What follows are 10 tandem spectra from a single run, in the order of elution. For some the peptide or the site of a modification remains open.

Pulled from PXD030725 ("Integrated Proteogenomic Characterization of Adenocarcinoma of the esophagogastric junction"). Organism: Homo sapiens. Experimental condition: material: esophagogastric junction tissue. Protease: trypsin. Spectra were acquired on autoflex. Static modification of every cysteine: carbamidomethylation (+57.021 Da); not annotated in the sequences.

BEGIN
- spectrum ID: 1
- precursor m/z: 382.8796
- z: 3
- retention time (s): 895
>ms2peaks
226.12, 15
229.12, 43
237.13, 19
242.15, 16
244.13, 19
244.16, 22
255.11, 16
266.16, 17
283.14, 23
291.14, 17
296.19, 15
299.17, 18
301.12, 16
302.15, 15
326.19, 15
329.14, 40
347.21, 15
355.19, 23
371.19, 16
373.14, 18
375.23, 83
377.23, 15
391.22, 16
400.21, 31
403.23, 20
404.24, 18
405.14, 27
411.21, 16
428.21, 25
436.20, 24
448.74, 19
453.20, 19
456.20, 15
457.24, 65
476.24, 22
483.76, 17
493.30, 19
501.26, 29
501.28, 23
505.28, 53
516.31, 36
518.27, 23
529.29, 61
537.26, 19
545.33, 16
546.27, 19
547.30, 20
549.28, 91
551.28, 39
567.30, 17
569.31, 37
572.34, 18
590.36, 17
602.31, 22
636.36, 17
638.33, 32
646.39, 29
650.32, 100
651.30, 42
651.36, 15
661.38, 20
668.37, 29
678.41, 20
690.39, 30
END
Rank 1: INTATTVADLK (toss-up)
Labelled peaks: y3 at 375.23, b4 at 400.21, b5 at 501.26, y5 at 545.33, b6 at 602.31, y6 at 646.39

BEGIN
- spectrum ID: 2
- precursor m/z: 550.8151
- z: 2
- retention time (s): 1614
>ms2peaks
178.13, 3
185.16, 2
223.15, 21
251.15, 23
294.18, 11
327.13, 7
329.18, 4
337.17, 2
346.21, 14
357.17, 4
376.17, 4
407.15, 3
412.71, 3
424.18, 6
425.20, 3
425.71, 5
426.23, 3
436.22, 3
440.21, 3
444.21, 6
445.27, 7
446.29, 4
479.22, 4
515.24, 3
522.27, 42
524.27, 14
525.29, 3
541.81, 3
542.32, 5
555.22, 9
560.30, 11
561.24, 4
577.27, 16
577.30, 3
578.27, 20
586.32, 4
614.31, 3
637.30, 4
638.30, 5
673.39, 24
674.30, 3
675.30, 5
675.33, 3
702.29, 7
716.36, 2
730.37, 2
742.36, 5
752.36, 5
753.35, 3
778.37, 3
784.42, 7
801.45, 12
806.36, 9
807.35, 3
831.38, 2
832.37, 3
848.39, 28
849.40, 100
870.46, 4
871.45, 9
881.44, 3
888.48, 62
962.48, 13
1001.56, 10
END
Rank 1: VLSQIDVAQK (near certain)
Calculated monoisotopic mass: 1099.6237 Da
Precursor error: -7.3 ppm
From protein: Dystrophin (DMD, P11532)
Residues: 1440-1449
Species: Homo sapiens
Order not shown by the fragments: A8-K10
Labelled peaks: y3-NH3 at 329.18, y3 at 346.21, internal-QID at 357.17, internal-SQID at 444.21, y4 at 445.27, parent-H2O^2+ at 541.81, y5 at 560.30, y6 at 673.39, y7-NH3 at 784.42, y7 at 801.45, y8-NH3 at 871.45, y8 at 888.48, y9 at 1001.56
Another precursor seems to contribute: HLPNDPMFK, charge 2, m/z 549.76; its peaks: b2 at 251.15, y2 at 294.18, y4 at 522.27, b5 at 577.27, y5 at 637.30, y7 at 848.39

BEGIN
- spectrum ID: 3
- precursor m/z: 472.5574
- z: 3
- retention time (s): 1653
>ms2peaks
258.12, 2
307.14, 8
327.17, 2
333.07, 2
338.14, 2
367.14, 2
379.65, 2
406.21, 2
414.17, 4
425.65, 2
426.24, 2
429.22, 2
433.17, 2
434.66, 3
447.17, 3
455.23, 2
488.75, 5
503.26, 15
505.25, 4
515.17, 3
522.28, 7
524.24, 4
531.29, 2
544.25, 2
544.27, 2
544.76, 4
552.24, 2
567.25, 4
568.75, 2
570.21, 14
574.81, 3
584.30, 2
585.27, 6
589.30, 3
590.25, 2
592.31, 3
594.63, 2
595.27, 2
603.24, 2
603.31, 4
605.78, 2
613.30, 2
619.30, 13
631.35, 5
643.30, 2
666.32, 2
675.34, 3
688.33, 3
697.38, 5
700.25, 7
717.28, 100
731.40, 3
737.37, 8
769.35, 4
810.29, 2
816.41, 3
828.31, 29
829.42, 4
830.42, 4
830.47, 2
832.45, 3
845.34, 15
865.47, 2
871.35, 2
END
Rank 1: FVEFDM[Oxidation]KPVCK (very likely)
Calculated monoisotopic mass: 1414.6625 Da
Precursor error: -8.6 ppm
Order not shown by the fragments: F1-V2, E3-M6, C10-K11
Labelled peaks: y2 at 307.14, y3 at 406.21, y4 at 503.26, y9^2+ at 585.27, y5 at 631.35, y7-CH4SO at 829.42

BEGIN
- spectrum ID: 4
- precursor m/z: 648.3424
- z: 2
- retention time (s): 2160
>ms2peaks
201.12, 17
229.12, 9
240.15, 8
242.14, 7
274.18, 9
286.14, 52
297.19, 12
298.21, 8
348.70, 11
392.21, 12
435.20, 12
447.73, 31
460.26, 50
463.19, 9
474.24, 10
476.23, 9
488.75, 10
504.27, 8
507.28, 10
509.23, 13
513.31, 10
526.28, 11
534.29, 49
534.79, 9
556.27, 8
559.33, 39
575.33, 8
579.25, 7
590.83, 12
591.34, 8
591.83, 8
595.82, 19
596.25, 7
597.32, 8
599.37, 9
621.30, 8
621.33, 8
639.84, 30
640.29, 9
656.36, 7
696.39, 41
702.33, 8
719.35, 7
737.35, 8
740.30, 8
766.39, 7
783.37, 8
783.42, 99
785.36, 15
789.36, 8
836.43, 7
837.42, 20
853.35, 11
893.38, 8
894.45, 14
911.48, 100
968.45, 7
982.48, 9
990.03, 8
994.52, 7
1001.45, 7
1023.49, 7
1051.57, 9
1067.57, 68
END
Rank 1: DIGVQSHVWVR (near certain)
Calculated monoisotopic mass: 1294.6782 Da
Precursor error: -6.1 ppm
From protein: Diacylglycerol kinase alpha (DGKA, P23743)
Residues: 264-274
Species: Homo sapiens
Order not shown by the fragments: W9-R11
Labelled peaks: a2 at 201.12, b2 at 229.12, b3 at 286.14, y5^2+ at 348.70, y6^2+ at 392.21, y7-NH3^2+ at 447.73, y3 at 460.26, y9^2+ at 534.29, y4 at 559.33, y10^2+ at 590.83, parent-NH3^2+ at 639.84, y5 at 696.39, b7-H2O at 719.35, b7 at 737.35, y6-NH3 at 766.39, y6 at 783.42, b8 at 836.43, y7-NH3 at 894.45, y7 at 911.48, y9 at 1067.57

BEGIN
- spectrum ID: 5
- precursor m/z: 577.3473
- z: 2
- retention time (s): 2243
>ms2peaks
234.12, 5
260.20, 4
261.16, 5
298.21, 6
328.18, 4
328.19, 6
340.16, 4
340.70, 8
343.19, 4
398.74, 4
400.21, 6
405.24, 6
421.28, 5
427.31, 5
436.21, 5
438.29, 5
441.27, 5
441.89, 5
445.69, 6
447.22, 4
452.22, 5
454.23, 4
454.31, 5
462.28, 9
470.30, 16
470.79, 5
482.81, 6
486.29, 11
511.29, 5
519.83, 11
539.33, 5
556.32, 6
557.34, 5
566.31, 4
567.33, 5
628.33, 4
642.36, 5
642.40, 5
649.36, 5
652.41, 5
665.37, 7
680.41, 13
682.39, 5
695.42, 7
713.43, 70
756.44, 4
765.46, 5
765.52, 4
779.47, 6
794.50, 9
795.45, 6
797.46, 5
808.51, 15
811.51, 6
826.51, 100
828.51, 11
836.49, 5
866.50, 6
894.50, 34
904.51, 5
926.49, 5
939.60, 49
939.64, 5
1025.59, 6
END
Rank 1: DVLLARPELK (near certain)
Calculated monoisotopic mass: 1152.6867 Da
Precursor error: -5.7 ppm
From protein: Putative pre-mRNA-splicing factor ATP-dependent RNA helicase DHX32 (DHX32, Q7L7V1)
Residues: 203-212
Species: Homo sapiens
Order not shown by the fragments: L9-K10
Labelled peaks: y2 at 260.20, internal-LLA at 298.21, b3 at 328.19, b4 at 441.27, internal-LLAR at 454.31, y8^2+ at 470.30, y4 at 486.29, y9^2+ at 519.83, y5 at 642.40, y6-H2O at 695.42, y6 at 713.43, b7 at 765.46, y7-H2O at 808.51, y7 at 826.51, b8 at 894.50, y8 at 939.60

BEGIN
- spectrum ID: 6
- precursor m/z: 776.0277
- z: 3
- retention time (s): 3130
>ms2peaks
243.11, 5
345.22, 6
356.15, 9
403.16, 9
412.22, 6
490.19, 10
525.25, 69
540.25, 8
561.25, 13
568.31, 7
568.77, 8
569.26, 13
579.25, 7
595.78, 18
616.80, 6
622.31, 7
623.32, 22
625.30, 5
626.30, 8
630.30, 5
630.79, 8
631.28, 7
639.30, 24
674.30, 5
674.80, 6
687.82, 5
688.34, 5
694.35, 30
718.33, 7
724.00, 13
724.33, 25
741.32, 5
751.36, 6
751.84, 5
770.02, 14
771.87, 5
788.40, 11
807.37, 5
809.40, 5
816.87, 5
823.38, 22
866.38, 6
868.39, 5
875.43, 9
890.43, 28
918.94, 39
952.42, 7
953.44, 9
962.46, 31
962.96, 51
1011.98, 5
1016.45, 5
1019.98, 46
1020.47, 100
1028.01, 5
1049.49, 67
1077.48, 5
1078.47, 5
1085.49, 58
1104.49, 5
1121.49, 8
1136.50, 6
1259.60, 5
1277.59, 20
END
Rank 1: VSPCHSRQPSVISDASAAEGDR (toss-up)
Labelled peaks: internal-QPSV at 412.22, b9^2+ at 525.25, b10^2+ at 568.77, y12^2+ at 595.78, y13-H2O^2+ at 630.30, y13-NH3^2+ at 630.79, y13^2+ at 639.30, y14^2+ at 687.82, y15^2+ at 751.84, parent-H2O^3+ at 770.02, b7-NH3 at 807.37, b17^2+ at 890.43, b8 at 952.42, b9 at 1049.49, b10 at 1136.50, y13-H2O at 1259.60, y13 at 1277.59

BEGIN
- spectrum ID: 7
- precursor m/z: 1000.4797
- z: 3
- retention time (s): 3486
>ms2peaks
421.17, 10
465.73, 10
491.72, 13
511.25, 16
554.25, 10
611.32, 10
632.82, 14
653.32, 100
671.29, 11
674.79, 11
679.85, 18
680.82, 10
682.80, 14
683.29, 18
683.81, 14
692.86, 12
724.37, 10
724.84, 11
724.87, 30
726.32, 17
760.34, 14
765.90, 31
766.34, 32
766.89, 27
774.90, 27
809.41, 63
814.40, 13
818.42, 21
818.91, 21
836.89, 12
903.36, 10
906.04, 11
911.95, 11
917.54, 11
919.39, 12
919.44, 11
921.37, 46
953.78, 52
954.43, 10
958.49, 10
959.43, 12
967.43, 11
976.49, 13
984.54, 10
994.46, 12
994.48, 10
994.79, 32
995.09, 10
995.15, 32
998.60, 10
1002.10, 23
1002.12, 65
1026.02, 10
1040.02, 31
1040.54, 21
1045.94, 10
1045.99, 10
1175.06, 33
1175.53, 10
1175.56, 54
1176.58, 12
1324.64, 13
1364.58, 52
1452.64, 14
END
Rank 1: GEHTQNVPLSVTLATSPAQFPCTDGTDR (very likely)
Calculated monoisotopic mass: 2998.4091 Da
Precursor error: +2.7 ppm
From protein: Dual E2 ubiquitin-conjugating enzyme/E3 ubiquitin-protein ligase BIRC6 (BIRC6, Q9NR09)
Residues: 360-387
Species: Homo sapiens
Order not shown by the fragments: G1-V7, P8-L9, S10-V11, T12-A14, P17-F20, P21-R28
Labelled peaks: b13-H2O^2+ at 679.85, y12^2+ at 682.80, b14^2+ at 724.37, y13^2+ at 726.32, b15-H2O^2+ at 765.90, b7 at 766.34, b15^2+ at 774.90, b16-H2O^2+ at 809.41, b16^2+ at 818.42, y8-H2O at 903.36, y17^2+ at 919.44, y8 at 921.37, b9-H2O at 958.49, b9 at 976.49, parent-H2O^3+ at 994.48, parent-NH3^3+ at 994.79, b20^2+ at 1040.02, y12 at 1364.58

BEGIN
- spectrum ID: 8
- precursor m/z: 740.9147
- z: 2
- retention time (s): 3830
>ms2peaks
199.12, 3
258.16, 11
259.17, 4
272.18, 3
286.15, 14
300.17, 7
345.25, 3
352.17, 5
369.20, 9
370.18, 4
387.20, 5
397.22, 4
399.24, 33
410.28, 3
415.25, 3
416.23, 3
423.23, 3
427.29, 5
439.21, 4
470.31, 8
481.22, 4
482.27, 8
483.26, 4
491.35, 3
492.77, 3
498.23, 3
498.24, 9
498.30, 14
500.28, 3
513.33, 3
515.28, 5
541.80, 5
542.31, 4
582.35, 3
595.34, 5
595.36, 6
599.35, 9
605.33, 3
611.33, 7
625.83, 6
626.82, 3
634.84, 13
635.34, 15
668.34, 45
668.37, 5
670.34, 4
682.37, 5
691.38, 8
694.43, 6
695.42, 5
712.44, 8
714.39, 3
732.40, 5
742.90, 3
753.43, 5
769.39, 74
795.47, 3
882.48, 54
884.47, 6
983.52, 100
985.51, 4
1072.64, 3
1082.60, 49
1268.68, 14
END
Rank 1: VLWVTLTGIEGHR (near certain)
Calculated monoisotopic mass: 1479.8198 Da
Precursor error: -3.3 ppm
From protein: Hexokinase-3 (HK3, P52790)
Residues: 105-117
Species: Homo sapiens
Order not shown by the fragments: G11-R13
Labelled peaks: internal-WV at 286.15, y3-NH3 at 352.17, y3 at 369.20, internal-WVT at 387.20, b3 at 399.24, y4-NH3 at 481.22, y9-H2O^2+ at 483.26, y4 at 498.24, b4 at 498.30, y10^2+ at 541.80, b5 at 599.35, y5 at 611.33, y11-H2O^2+ at 625.83, y11^2+ at 634.84, y6 at 668.34, y12-H2O^2+ at 682.37, y12^2+ at 691.38, b6-H2O at 694.43, b6 at 712.44, parent-NH3^2+ at 732.40, y7 at 769.39, b7-H2O at 795.47, y8 at 882.48, y9 at 983.52, y10 at 1082.60, y11 at 1268.68

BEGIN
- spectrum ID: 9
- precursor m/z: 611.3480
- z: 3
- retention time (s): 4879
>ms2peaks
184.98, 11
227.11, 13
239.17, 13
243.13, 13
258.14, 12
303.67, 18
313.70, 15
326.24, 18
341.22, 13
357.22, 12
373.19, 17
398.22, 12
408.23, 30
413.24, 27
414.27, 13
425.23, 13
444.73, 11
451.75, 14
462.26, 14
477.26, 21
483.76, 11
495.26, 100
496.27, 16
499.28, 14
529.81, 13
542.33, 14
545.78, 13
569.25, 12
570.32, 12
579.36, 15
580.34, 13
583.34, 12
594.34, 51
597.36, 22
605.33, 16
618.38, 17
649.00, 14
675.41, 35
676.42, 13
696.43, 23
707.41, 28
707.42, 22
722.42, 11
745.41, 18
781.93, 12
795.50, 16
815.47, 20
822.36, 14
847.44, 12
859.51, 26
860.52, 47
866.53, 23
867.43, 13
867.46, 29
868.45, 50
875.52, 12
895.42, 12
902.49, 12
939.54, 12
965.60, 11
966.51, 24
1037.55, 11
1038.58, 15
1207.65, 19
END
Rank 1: VAVLEILGAVCLVPGGHK (near certain)
Calculated monoisotopic mass: 1831.0390 Da
Precursor error: -9.2 ppm
Order not shown by the fragments: V1-V3, L4-I6, L7-G8, G15-K18
Labelled peaks: internal-LGAV at 341.22, internal-VCL at 373.19, y4 at 398.22, internal-AVLE at 413.24, y9^2+ at 483.76, y5 at 495.26, y6 at 594.34, y7 at 707.42, y15^2+ at 781.93, b8 at 795.50, b9 at 866.53, y8 at 867.46, b10 at 965.60, y9 at 966.51, y10 at 1037.55, y12 at 1207.65

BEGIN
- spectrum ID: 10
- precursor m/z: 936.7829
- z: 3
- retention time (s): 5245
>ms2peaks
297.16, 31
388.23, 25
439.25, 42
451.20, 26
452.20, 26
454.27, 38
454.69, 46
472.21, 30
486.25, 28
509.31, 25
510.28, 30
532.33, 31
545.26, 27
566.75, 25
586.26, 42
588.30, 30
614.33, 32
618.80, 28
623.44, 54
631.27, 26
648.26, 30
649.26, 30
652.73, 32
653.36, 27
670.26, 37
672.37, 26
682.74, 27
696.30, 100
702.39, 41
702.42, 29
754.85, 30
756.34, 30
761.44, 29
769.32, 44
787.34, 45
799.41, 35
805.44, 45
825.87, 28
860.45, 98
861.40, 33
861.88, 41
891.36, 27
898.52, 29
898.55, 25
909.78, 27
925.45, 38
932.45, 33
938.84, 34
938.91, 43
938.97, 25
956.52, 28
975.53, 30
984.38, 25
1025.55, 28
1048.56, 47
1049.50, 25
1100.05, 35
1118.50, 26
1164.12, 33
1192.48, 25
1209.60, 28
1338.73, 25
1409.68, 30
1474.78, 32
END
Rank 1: M[Oxidation]GSENLNEQLEEFLANIGTSVQNVR (toss-up)
Labelled peaks: y3 at 388.23, b6 at 648.26, y6 at 702.39, y8 at 860.45, b8 at 891.36, y9-NH3 at 956.52